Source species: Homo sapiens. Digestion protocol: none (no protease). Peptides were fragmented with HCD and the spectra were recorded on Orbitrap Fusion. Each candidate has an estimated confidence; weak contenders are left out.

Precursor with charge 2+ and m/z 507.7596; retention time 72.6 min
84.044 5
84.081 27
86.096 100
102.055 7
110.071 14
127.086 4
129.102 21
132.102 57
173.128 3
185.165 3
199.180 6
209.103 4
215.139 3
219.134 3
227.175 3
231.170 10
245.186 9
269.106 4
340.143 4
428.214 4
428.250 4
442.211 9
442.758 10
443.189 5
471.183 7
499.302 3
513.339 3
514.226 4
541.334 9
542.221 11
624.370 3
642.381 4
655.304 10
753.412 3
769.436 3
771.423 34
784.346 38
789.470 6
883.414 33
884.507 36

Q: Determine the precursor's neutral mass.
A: A neutral mass of 1013.505 Da follows from (m/z − 1.00728) × 2.

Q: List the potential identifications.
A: {"AMMHALEVL": 0.98}

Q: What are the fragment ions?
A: immonium L/I (86.096), y1 (132.102), b7 (784.346), b8 (883.414), immonium H (110.071), b5 (542.221), y2 (231.170), b6 (655.304), b8 2+ (442.211), immonium E (102.055), b4 (471.183), immonium E-H2O (84.044), a4 (443.189), a5 (514.226), MHA internal (340.143), HA internal (209.103), MH internal (269.106)